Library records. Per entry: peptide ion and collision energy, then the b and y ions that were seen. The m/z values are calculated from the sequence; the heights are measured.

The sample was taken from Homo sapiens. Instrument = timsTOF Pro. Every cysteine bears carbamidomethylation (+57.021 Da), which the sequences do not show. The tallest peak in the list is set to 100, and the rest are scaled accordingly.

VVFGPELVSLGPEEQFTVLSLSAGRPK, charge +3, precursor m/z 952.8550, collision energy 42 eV
403.2340,81 [b4]
457.2881,38 [y4]
615.3573,44 [y6]
629.3293,48 [b6]
742.4134,42 [b7]
815.4734,35 [y8]
831.4465,73 [y15(2+)]
841.4818,66 [b8]
879.9729,61 [y16(2+)]
908.4836,73 [y17(2+)]
928.5139,23 [b9]
928.5574,55 [y9]
965.0256,100 [y18(2+)]
1008.5416,58 [y19(2+)]
1058.0758,71 [y20(2+)]
1098.6194,54 [b11]
1227.6655,77 [y23(2+)]
1256.1763,19 [y24(2+)]
1329.7106,75 [y25(2+)]

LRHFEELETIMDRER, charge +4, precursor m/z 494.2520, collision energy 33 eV
270.1924,78 [b2]
304.1616,37 [y2]
407.2514,73 [b3]
460.2627,66 [y3]
460.7346,66 [y7(2+)]
525.2559,15 [y8(2+)]
554.3198,61 [b4]
581.7979,100 [y9(2+)]
646.3192,60 [y10(2+)]
683.3624,27 [b5]
706.3301,50 [y5]
812.4050,21 [b6]
819.4141,39 [y6]
925.4890,26 [b7]
1049.5044,35 [y8]

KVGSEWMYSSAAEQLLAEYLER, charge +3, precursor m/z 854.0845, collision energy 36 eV
578.2606,100 [b10(2+)]
709.3515,7 [y5]
777.8483,98 [b14(2+)]
780.3887,48 [y6]
818.3865,41 [b7]
893.4727,71 [y7]
1134.6154,60 [y9]

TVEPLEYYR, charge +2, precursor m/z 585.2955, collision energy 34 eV
330.1660,65 [b3]
338.1823,85 [y2]
630.2882,49 [y4]
743.3723,94 [y5]
840.4250,100 [y6]
969.4677,88 [y7]

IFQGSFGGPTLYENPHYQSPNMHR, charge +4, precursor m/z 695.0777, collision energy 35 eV
389.2183,70 [b3]
443.2184,78 [y3]
533.2719,46 [b5]
585.2671,66 [y9(2+)]
633.7935,52 [y10(2+)]
654.3140,35 [y5]
690.8149,88 [y11(2+)]
737.3617,55 [b7]
741.3461,57 [y6]
755.3362,76 [y12(2+)]
794.3832,59 [b8]
836.8679,70 [y13(2+)]
891.4359,7 [b9]
893.4099,46 [y14(2+)]
943.9338,59 [y15(2+)]
992.4601,90 [y16(2+)]
992.4836,65 [b10]
1020.9709,69 [y17(2+)]
1032.4680,100 [y8]
1049.4816,62 [y18(2+)]
1123.0159,65 [y19(2+)]
1195.0426,40 [y21(2+)]
1266.5797,7 [y10]

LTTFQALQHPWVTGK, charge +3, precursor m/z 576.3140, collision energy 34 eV
404.2504,29 [y4]
568.8142,47 [y10(2+)]
590.3297,70 [y5]
662.3459,47 [b11(2+)]
687.3824,47 [y6]
756.9016,100 [y13(2+)]
807.4254,58 [y14(2+)]
824.4413,40 [y7]
952.4999,23 [y8]
1136.6211,69 [y10]
1264.6797,15 [y11]